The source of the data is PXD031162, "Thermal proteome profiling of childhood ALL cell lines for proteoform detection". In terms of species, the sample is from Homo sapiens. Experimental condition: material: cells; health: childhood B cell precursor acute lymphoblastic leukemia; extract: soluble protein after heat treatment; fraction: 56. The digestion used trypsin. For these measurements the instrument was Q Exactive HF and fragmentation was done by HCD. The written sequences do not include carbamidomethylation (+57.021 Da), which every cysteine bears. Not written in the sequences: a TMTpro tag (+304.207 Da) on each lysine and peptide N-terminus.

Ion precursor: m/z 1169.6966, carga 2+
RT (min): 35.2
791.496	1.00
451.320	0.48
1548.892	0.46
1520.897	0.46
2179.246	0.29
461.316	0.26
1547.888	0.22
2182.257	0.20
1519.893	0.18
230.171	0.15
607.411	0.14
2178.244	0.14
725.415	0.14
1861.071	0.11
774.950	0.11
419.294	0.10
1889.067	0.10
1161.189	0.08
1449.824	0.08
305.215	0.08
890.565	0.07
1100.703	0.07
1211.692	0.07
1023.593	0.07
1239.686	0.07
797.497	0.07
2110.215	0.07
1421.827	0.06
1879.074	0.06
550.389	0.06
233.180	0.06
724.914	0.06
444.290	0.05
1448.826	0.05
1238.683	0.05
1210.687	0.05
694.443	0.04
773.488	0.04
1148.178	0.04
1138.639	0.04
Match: RPPAAPENTPLVPSGVK
Est. probability: 0.99
Modifications: only the fixed ones
Monoisotopic mass: 2337.3666 Da
Matched intensity: 54%
Bond coverage: 10 of 16
Source protein: Protein PRRC2A (PRRC2A, P48634)
Residues: 124-140
Observed mass: 2337.379 Da
Fragment matches: intact tag = 305.215, y1 = 451.320, b1 = 461.316, y2 = 550.389, y3 = 607.411, y4 = 694.443, b11++ = 724.914, y5-H2O = 773.488, y5 = 791.496, b5 = 797.497, y6 = 890.565, b7 = 1023.593, y8 = 1100.703, parent-NH3++ = 1161.189, a9 = 1210.687, b9 = 1238.683, b9 isotope = 1239.686, b11 = 1448.826, b11 isotope = 1449.824, a12 = 1519.893, b12 = 1547.888